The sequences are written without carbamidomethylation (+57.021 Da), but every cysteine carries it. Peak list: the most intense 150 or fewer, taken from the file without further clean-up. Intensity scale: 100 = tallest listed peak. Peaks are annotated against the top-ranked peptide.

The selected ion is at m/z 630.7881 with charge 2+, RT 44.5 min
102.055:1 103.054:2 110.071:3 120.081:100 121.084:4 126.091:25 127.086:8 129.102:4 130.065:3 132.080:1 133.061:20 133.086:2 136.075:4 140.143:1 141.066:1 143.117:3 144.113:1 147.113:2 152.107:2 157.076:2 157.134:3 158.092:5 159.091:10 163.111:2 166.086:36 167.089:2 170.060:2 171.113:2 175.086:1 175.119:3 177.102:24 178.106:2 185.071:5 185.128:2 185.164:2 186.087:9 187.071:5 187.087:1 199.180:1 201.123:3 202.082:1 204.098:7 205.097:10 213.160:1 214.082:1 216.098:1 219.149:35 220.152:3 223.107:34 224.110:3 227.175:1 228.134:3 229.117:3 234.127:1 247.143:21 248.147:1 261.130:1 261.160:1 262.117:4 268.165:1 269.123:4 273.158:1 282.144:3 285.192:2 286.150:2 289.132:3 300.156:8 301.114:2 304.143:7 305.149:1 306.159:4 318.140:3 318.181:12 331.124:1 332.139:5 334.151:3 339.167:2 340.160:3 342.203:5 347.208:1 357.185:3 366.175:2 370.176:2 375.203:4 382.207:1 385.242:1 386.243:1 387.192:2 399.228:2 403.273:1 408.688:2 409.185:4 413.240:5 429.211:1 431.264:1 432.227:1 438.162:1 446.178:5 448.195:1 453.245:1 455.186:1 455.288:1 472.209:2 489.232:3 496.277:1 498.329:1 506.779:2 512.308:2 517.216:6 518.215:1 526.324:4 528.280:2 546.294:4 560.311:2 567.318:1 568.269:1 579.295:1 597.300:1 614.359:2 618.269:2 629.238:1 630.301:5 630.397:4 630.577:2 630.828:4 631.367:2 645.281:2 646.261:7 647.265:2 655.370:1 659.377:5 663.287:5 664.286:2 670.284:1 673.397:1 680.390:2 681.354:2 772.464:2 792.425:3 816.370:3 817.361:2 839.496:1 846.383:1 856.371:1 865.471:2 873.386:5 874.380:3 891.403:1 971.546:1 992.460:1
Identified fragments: 102.055 -> E immonium, 120.081 -> F immonium, 121.084 -> F immonium 13C, 126.091 -> K(ac)-NH3 immonium, 143.117 -> K(ac) immonium, 159.091 -> W immonium, 166.086 -> y1, 167.089 -> y1 13C, 205.097 -> y2-H2O, 223.107 -> y2, 224.110 -> y2 13C, 262.117 -> internal GFG, 306.159 -> a2, 331.124 -> internal NSE, 334.151 -> b2, 370.176 -> y3, 375.203 -> internal K[Acetyl]GF, 408.688 -> b6-H2O²⁺, 409.185 -> y4-H2O, 432.227 -> internal K[Acetyl]GFG, 448.195 -> b3, 517.216 -> b4-H2O, 518.215 -> b4-H2O 13C, 597.300 -> y5, 646.261 -> b5-H2O, 647.265 -> b5-H2O 13C, 816.370 -> b6-H2O, 873.386 -> b7-H2O, 891.403 -> b7
Candidate: WFNSEK[Acetyl]GFGF
How sure: firm, 99%
Other contenders: none
Mods: acetylation on K6
Chemical formula: C62H77N13O16
Intensity explained: 42%
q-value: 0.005
Measured neutral mass: 1259.562 Da
Residues the ladder does not order: W1-F2, S4-E5, K6-G7

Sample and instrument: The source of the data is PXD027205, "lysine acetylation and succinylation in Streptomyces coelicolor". Species of origin: Streptomyces coelicolor. Experimental condition: strain: M145; material: mycelium cells; medium: TSB with 50 mM glucose; time: log phase, 2 days. Protease: trypsin. Setup: Q Exactive HF-X, HCD.